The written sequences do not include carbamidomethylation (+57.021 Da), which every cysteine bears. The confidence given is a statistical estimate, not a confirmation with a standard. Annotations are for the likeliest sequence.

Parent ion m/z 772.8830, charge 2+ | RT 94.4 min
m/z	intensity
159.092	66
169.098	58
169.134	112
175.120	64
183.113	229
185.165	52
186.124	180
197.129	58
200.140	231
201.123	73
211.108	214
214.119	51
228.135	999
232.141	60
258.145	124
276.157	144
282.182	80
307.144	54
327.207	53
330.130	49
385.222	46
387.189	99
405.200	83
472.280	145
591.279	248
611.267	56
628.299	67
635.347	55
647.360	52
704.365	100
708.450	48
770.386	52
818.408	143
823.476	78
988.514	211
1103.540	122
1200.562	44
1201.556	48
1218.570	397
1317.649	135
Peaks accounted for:
* 276.157 = y2 +EK
* 405.200 = y3 +E
* 591.279 = y4 +W
* 704.365 = y5 +L
* 818.408 = y6 +N
* 988.514 = y8 +GL
* 1103.540 = y9 +D
* 1218.570 = y10 +N[+0.9840]
* 1317.649 = y11 +V
* 228.135 = b2 +LN
* 327.207 = b3 +V
* 258.145 = y2-H2O
* 387.189 = y3-H2O
* 1200.562 = y10-H2O
* 211.108 = b2-NH3
* 200.140 = a2
* 186.124 = int. NV-CO
* 214.119 = int. NV
* 330.130 = int. VN[+0.9840]D
* 159.092 = imm W
* 1201.556 = y10-H2O 13C
Top hit: LNVN[+0.9840]DGLNLWEEK
Certainty: very high, 99%
Mods: deamidation on N4 | Chemical formula: C68H105N17O24 | Calculated monoisotopic mass: 1543.7518 Da | Precursor error: -0.3 ppm | Matched intensity: 72% | Precursor neutral mass: 1543.751 Da

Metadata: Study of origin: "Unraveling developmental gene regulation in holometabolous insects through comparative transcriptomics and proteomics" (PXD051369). Sample origin: Bombyx mori. Sample details: material: whole animal; time: pupa, day 3 post-pupation; stage: pupa. The proteins had been digested by trypsin. MS/MS on Orbitrap Exploris 480, fragmentation by HCD.